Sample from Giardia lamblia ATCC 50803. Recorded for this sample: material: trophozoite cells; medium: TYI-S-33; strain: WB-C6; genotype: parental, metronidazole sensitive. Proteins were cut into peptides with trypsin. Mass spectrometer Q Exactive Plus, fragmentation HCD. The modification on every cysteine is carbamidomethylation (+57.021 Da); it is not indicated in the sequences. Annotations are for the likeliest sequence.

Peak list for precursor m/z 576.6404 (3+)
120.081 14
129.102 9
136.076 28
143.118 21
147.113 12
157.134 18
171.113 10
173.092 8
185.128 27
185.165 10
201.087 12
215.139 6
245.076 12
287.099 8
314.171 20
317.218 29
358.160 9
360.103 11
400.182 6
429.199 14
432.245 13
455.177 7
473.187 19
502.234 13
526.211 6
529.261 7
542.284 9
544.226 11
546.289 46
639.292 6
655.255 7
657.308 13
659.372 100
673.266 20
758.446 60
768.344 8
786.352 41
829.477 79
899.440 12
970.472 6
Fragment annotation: 147.11 y1 | 317.22 y3 | 432.25 y4 | 546.29 y5 | 659.37 y6 | 758.45 y7 | 829.48 y8 | 185.13 b2 | 314.17 b3 | 542.28 b5 | 657.31 b6 | 786.35 b7 | 899.44 b8 | 970.47 b9 | 129.10 y1-H2O | 529.26 y5-NH3 | 639.29 b6-H2O | 768.34 b7-H2O | 157.13 a2 | 143.12 internal AV-CO | 171.11 internal AV | 173.09 internal AE-CO | 201.09 internal AE | 245.08 internal DE | 287.10 internal NDG | 358.16 internal ELD | 360.10 internal DDE | 400.18 internal LNDG | 429.20 internal AELD | 473.19 internal ELDD
Putative IDs:
1. IAELDDEIAVLNDGLK | 99%
Calculated mass: 1726.8989 Da
Matched intensity: 84%
Bond coverage: 12 of 15
Observed mass: 1726.899 Da
Order not shown by the fragments: I1-A2, L4-D5, G14-L15